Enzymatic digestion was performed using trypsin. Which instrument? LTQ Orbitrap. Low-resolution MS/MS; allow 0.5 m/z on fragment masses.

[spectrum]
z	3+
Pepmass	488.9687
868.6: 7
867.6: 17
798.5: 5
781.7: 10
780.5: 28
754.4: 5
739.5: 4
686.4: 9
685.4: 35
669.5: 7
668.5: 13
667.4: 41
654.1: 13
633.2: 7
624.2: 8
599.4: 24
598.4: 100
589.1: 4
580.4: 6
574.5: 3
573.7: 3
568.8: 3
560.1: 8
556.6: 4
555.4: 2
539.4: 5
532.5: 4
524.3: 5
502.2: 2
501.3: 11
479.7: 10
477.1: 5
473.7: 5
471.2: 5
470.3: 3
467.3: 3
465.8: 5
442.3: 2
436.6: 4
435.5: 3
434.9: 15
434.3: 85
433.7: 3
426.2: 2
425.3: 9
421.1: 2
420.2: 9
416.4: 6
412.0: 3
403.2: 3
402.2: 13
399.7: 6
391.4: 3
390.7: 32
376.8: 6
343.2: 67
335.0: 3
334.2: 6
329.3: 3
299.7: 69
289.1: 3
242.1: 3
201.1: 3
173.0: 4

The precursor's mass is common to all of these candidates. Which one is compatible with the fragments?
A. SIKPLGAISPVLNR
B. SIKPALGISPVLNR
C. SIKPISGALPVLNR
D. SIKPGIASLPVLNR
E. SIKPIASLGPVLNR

Final answer: A, SIKPLGAISPVLNR. Ion matches (b and y): 24 for A, 22 for B, 18 for C, 21 for D and 15 for E.

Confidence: near certain
What each peak is:
598.4 → y5
434.3 → b9++
299.7 → y5++
343.2 → y6++
667.4 → b7
685.4 → y6
390.7 → b8++
780.5 → b8
599.4 → y5 M+1
867.6 → b9
402.2 → y3
668.5 → b7 M+1
501.3 → y4
781.7 → b8 M+1
686.4 → y6 M+1
425.3 → b9-H2O++
560.1 → y11-H2O++
868.6 → b9 M+1
798.5 → y7
539.4 → b5
532.5 → b11++
589.1 → b12++
289.1 → y2
201.1 → b2
329.3 → b3
568.8 → y11++
403.2 → y3 M+1
502.2 → y4 M+1